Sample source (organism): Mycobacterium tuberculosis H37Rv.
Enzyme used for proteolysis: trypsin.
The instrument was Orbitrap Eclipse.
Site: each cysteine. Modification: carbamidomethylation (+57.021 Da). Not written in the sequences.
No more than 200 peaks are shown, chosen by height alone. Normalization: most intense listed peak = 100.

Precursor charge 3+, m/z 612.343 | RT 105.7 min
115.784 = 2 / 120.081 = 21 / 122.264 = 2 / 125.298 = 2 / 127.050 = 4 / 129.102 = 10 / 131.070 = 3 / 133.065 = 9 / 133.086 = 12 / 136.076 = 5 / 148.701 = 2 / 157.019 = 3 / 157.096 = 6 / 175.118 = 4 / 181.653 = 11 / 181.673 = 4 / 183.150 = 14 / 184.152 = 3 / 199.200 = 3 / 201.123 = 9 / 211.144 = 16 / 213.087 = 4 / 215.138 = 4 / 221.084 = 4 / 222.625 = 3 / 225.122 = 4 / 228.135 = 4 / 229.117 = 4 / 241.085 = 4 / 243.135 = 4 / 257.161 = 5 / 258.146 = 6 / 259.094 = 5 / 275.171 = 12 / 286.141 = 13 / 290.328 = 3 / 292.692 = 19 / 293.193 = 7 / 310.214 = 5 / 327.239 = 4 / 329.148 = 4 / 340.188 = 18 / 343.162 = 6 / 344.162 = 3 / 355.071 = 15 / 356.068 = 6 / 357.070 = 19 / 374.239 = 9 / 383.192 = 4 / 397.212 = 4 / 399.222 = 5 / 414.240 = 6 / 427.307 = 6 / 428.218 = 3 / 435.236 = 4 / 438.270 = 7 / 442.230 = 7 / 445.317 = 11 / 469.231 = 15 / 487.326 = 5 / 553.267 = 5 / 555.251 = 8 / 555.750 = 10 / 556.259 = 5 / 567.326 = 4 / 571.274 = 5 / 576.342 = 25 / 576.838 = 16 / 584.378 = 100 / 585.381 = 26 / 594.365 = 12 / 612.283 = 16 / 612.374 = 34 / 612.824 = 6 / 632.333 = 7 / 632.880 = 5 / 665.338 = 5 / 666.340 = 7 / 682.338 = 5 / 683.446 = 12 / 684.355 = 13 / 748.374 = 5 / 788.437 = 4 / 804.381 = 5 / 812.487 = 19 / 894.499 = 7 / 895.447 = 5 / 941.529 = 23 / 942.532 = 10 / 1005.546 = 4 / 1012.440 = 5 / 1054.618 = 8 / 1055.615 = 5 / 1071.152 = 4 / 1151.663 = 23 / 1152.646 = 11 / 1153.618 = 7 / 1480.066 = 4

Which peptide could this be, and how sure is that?
GDLGVELPLEEVPLVQK
Estimated probability: 99%

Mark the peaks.
584.378	y5+
585.381	y5+ M+1
576.342	y10++
1151.663	y10+
941.529	y8+
292.692	y5++
812.487	y7+
340.188	int ELP
211.144	int LP
576.838	y10++ M+1
469.231	int PLEE
183.150	int LP-CO
684.355	b7+
286.141	b3+
683.446	y6+
275.171	y2+
942.532	y8+ M+1
129.102	y1-H2O+
201.123	int DL-CO
374.239	y3+
1054.618	y9+
293.193	y5++ M+1
666.340	b7-H2O+
894.499	b9+
438.270	int PLVQ
442.230	b5+
343.162	b4+
258.146	a3+
157.096	int GV
553.267	b6-H2O+
632.880	y11++
1055.615	y9+ M+1
487.326	y4+
310.214	int VPL
259.094	int EE
399.222	int LGVE
571.274	b6+
257.161	y2-H2O+
228.135	int VQ
229.117	int DL
215.138	int EL-CO
241.085	int EE-H2O
243.135	int EL
567.326	y10-H2O++
225.122	int EL-H2O
184.152	int LP-CO M+1

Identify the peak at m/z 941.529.
The m/z 941.529 peak is y8+, meaning the last 8 residues (EEVPLVQK), charge 1+.

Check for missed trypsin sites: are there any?
No missed sites.